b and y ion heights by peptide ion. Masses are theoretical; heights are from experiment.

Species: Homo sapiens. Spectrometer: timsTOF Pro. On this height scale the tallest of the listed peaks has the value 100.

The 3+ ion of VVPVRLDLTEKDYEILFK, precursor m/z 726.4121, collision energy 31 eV
147.594 12 y2²⁺
294.181 69 y2
528.292 45 y8²⁺
643.337 56 y10²⁺
649.392 42 y5
683.390 53 b12²⁺
699.879 54 y11²⁺
764.922 68 b13²⁺
779.477 44 b7
812.455 49 y6
885.985 68 b15²⁺
927.482 85 y7
990.046 100 y16²⁺
1055.577 27 y8
1122.652 45 b10
1184.620 15 y9

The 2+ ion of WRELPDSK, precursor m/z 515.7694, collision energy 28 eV
234.145 81 y2
343.188 6 b2
349.172 55 y3
446.225 77 y4
472.230 58 b3
559.309 16 y5
585.314 37 b4
682.367 18 b5
688.351 25 y6
797.394 100 b6
884.426 43 b7

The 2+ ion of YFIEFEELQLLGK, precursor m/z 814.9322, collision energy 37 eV
311.139 79 b2
553.266 21 b4
558.361 100 y5
671.445 63 y6
800.488 43 y7
929.530 62 y8
1076.599 97 y9
1199.562 67 b9
1205.641 78 y10

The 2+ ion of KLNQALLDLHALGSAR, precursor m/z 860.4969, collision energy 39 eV
356.229 52 b3
390.210 50 y4
484.288 40 b4
503.294 7 y5
574.331 100 y6
668.409 25 b6
711.390 41 y7
781.493 36 b7
824.474 9 y8
896.520 23 b8
939.501 16 y9
1052.585 27 y10
1146.663 30 b10
1165.669 22 y11
1217.700 8 b11
1236.706 41 y12
1330.784 7 b12
1478.807 36 y14

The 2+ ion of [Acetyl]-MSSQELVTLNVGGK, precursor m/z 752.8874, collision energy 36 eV
261.156 98 y3
360.224 30 y4
474.267 43 y5
587.351 24 y6
918.424 47 b8
1031.508 8 b9
1145.551 100 b10
1244.619 60 b11
1244.684 15 y12

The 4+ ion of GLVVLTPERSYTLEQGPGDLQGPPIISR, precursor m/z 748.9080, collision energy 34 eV
270.181 90 b3
583.381 56 b6
809.477 28 b8
867.505 27 y8
872.467 82 b16²⁺
1063.560 100 b20²⁺
1092.574 79 y20²⁺
1205.622 66 y22²⁺
1215.673 17 b11
1312.688 17 y24²⁺

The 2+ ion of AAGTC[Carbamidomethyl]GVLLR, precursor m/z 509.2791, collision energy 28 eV
288.203 47 y2
401.287 67 y3
500.355 19 y4
557.377 58 y5
617.271 16 b7
717.408 54 y6
818.455 85 y7
875.477 100 y8